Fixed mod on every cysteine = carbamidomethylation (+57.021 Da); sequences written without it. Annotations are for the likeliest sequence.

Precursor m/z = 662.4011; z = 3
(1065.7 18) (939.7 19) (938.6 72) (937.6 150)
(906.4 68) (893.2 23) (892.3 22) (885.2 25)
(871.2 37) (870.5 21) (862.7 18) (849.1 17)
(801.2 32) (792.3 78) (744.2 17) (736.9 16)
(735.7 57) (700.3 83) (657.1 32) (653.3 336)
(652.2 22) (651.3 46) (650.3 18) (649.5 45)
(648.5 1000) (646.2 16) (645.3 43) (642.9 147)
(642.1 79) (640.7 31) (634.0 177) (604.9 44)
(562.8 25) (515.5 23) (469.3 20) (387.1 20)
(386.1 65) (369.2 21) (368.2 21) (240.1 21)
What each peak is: nothing assigned
Putative peptide: none found
Measured neutral mass: 1984.181 Da

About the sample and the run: The sample derives from Mus musculus. Sample details: strain: 4T1; material: extracellular vesicles; treatment: paclitaxel; time: 72 h; medium: EV-depleted medium with 5% FBS. The measurements were made on LTQ Orbitrap Elite. Fragment m/z values are accurate only to about 0.5.